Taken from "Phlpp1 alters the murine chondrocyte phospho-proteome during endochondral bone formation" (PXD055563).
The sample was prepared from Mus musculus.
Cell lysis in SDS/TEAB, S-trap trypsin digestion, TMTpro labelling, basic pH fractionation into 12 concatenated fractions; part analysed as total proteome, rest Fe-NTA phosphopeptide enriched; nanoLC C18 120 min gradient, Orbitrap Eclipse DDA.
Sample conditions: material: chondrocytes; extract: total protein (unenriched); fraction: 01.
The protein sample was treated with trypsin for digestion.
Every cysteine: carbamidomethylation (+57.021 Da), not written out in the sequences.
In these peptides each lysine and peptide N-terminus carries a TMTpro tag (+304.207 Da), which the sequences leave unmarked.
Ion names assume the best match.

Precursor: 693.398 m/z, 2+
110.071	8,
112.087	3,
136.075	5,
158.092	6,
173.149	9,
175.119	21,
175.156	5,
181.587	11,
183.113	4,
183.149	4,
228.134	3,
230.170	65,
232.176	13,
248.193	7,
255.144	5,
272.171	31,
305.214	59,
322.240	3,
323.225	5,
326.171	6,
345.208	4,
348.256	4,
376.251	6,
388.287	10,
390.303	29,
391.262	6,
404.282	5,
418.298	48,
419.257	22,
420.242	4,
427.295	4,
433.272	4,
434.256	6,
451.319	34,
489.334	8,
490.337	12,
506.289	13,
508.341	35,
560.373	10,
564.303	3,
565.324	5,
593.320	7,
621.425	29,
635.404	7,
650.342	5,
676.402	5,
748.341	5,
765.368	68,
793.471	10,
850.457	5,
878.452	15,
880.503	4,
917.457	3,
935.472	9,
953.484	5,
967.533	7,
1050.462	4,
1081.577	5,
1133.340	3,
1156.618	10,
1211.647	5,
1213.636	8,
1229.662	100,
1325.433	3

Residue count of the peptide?
Its length is 8 residues.

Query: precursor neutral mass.
It is 1384.781 Da, since (m/z − 1.00728) × 2 gives that value.

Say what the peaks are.
y1 +K at 451.32 | y2 +G at 508.34 | y3 +I at 621.43 | y5 +GD at 793.47 | y6 +S at 880.50 | y7 +S at 967.53 | b1 +N at 419.26 | b2 +S at 506.29 | b3 +S at 593.32 | b4 +G at 650.34 | b5 +D at 765.37 | b6 +I at 878.45 | b7 +G at 935.47 | b5-NH3 at 748.34 | b7-H2O at 917.46 | a1 at 391.26 | a3 at 565.32 | a6 at 850.46 | whole tag at 305.21

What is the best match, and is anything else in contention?
NSSGDIGK [0.99]